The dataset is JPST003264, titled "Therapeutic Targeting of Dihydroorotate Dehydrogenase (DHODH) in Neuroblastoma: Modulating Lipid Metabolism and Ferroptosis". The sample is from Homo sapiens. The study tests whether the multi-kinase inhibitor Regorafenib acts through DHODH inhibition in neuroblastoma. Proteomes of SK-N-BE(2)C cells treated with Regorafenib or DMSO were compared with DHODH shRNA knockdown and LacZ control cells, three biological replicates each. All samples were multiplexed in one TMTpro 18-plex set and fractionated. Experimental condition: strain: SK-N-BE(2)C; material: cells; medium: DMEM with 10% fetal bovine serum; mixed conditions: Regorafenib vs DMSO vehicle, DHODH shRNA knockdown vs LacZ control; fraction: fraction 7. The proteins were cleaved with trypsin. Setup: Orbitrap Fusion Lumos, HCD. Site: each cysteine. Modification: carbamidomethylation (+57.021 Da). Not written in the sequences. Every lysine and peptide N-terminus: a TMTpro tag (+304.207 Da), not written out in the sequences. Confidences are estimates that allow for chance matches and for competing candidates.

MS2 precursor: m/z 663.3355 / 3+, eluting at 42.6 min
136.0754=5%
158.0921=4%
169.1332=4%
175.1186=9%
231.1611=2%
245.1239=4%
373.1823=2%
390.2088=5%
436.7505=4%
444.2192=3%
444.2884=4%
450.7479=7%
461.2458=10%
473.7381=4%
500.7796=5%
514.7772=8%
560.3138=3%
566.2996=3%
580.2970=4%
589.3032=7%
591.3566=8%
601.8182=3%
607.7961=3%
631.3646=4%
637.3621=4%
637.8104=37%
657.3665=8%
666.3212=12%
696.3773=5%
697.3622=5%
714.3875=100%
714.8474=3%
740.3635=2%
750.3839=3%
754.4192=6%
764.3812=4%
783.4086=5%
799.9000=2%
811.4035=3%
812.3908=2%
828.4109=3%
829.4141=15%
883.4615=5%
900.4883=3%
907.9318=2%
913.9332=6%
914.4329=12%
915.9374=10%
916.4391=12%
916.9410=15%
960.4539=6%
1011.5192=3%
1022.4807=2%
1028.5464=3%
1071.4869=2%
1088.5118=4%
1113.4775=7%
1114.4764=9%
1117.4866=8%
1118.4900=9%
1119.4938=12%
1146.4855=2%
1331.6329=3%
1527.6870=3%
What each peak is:
* 175.12 = y1+ +R
* 390.21 = y4+ +GAS
* 461.25 = y5+ +A
* 560.31 = y6+ +V
* 657.37 = y7+ +P
* 714.39 = y8+ +G
* 829.41 = y9+ +N(deam)
* 960.45 = y10+ +M
* 1088.51 = y11+ +Q
* 1527.69 = y14+ +FYE
* 231.16 = b1++ +R
* 900.49 = b4+ +FYE
* 450.75 = b4++
* 1028.55 = b5+ +Q
* 514.78 = b5++
* 580.30 = b6++ +M
* 637.81 = b7++ +N(deam)
* 1331.63 = b8+ +G
* 666.32 = b8++
* 714.85 = b9++ +P
* 764.38 = b10++ +V
* 799.90 = b11++ +A
* 828.41 = b12++ +G
* 158.09 = y1-NH3+
* 245.12 = y2-NH3+
* 373.18 = y4-NH3+
* 444.22 = y5-NH3+
* 696.38 = y8-H2O+
* 697.36 = y8-NH3+
* 811.40 = y9-H2O+
* 812.39 = y9-NH3+
* 1071.49 = y11-NH3+
* 591.36 = b2-NH3+
* 754.42 = b3-NH3+
* 883.46 = b4-NH3+
* 1011.52 = b5-NH3+
* 136.08 = Imm-Y
Candidates, best first:
* RFYEQMN(deam)GPVAGASR | 0.99
Chemical formula: C80[13C]7H135N23[15N]2O26S
Explained intensity: 66%
Bonds covered: 11 of 14
Species: Homo sapiens
Precursor neutral mass: 1986.985 Da
Order not shown by the fragments: F2-E4, A13-S14